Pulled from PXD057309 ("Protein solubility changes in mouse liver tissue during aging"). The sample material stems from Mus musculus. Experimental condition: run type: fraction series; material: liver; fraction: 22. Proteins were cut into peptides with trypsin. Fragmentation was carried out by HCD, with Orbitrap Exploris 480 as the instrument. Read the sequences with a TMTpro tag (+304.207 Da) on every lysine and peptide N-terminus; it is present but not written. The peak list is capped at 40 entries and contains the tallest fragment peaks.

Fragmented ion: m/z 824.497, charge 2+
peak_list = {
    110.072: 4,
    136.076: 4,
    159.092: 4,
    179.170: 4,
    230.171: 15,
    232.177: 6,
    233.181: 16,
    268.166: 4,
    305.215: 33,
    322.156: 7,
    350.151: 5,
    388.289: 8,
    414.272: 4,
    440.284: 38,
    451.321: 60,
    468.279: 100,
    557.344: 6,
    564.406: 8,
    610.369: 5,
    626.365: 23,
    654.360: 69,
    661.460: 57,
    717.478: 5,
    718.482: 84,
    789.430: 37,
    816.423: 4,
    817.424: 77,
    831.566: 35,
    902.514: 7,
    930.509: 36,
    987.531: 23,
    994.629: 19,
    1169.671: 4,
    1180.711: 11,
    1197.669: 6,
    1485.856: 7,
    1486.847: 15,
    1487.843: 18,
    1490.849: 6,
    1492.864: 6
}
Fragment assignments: 136.076 is immonium Y; 159.092 is immonium W; 268.166 is internal LGP; 305.215 is tag ion; 322.156 is internal WY-CO; 350.151 is internal WY; 440.284 is a1; 451.321 is y1; 468.279 is b1; 564.406 is y2; 626.365 is a2; 654.360 is b2; 661.460 is y3; 718.482 is y4; 789.430 is a3; 817.424 is b3; 831.566 is y5; 902.514 is a4; 930.509 is b4; 987.531 is b5; 994.629 is y6; 1169.671 is a7; 1180.711 is y7; 1197.669 is b7
Call: YWYLGPLK (0.99)
PTMs: only the fixed ones
Molecular formula: C70[13C]14H124N12[15N]4O17
Explained intensity: 85%
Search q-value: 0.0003
Protein match: Acylglycerol kinase, mitochondrial (Agk, Q9ESW4)
Location: 224-231
Protein's organism: Mus musculus
Measured neutral mass: 1646.979 Da
Order not fixed by the main ion series: none